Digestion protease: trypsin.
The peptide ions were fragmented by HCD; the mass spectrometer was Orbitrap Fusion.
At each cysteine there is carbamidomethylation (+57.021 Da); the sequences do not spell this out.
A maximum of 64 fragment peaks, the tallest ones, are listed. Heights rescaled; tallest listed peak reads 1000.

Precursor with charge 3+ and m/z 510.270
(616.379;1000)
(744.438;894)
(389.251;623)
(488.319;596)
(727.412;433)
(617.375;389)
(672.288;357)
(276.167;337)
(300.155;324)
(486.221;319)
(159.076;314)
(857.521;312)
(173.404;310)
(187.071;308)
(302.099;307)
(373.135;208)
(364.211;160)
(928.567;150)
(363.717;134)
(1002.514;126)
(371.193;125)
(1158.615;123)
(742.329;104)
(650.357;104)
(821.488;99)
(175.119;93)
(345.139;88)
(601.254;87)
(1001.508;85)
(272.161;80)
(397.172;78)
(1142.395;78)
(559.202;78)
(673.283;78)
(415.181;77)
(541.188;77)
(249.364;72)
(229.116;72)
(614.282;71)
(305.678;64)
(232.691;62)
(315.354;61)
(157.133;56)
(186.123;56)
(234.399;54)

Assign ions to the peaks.
mz,ion
159.076,a2+
175.119,y1+
186.123,y3-H2O++
187.071,b2+
272.161,a3+
276.167,y2+
300.155,b3+
302.099,internal-ADN(deam)
363.717,y6-H2O++
364.211,y6-NH3++
371.193,b4+
373.135,internal-ADN(deam)A
389.251,y3+
415.181,internal-IADN(deam)
486.221,b5+
488.319,y4+
601.254,b6+
616.379,y5+
672.288,b7+
727.412,y6-NH3+
744.438,y6+
857.521,y7+
928.567,y8+
1158.615,y10+

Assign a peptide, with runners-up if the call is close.
DAIADN(deam)ALQQVLTR (0.98)

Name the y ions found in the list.
y1, y2, y3, y4, y5, y6, y7, y8 and y10.

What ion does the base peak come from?
m/z 616.379 corresponds to y5+, i.e. the last 5 residues (QVLTR), charge 1+.

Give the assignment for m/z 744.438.
That peak, m/z 744.438, is y6+: the last 6 residues (QQVLTR), charge 1+.